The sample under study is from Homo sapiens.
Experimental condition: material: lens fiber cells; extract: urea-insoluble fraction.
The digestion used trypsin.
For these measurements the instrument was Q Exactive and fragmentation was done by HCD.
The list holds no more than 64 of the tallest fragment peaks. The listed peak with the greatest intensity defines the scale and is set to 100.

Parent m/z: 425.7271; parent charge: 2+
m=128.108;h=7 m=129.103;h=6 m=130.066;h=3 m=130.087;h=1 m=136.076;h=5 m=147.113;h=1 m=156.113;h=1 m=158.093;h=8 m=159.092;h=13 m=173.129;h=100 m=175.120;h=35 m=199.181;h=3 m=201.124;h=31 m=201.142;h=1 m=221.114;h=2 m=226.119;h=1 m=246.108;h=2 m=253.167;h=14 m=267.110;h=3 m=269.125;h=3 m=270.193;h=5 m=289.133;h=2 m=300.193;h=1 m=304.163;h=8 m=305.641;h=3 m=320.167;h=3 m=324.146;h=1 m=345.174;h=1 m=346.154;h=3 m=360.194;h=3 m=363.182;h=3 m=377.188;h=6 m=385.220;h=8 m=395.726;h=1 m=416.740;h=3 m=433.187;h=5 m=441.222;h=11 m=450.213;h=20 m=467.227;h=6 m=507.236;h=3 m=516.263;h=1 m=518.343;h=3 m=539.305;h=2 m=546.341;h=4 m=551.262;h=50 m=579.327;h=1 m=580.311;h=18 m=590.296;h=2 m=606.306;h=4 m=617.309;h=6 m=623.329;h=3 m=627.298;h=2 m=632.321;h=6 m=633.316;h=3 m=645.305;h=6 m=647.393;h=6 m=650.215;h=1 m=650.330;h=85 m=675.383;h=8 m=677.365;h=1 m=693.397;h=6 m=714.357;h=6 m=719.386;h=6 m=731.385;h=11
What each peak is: a2 173.129 | y6 650.330 | y5 551.262 | y1 175.120 | b2 201.124 | y4 450.213 | y1-NH3 158.093 | y6-H2O 632.321 | y4-NH3 433.187 | y3-NH3 346.154 | y3 363.182 | int. TSG 246.108 | y2-NH3 289.133 | b3 300.193 | y3-H2O 345.174
Top candidate: SIVTSGMR
Probability: 99%
Not ruled out: nothing close
Modifications: none
Precursor error: +2.1 ppm
Protein match: Filensin (BFSP1, Q12934)
Location: 201-208
Neutral mass: 849.440 Da
Peptide ends: one end was not made by the enzyme